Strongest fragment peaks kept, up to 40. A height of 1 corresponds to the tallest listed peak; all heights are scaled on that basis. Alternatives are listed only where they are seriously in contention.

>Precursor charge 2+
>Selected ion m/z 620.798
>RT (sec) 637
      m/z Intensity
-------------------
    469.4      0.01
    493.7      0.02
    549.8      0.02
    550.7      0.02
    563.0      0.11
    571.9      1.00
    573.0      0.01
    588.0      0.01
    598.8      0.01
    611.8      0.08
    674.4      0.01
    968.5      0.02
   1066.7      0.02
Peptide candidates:
- (tmt)-RT(ph)PSEADR, highly likely, 85%
Modified residues: a TMT 6/10/11-plex tag on the N-terminus and phosphorylation on T2
Calculated monoisotopic mass: 1239.5812 Da
Matched intensity: 83%
Cleavages seen: 1 of 7
Protein's organism: Mus musculus
Neutral mass: 1239.581 Da
Stretches of unproven order: R1-D7
Identified fragments: 571.9 precursor-98^2; 611.8 precursor-18^2; 1066.7 b(7); 968.5 b(7)-98; 469.4 b(2)-98

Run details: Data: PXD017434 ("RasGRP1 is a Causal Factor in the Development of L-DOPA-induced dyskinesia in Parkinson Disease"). Biological source: Mus musculus. Conditions of this sample: material: striatum; treatment: L-DOPA; extract: phosphopeptide enrichment (Fe-NTA). Protease for the digest: trypsin. Fragmentation was carried out by CID, with Orbitrap Fusion as the instrument. MS2 resolution: low (0.5 m/z tolerance).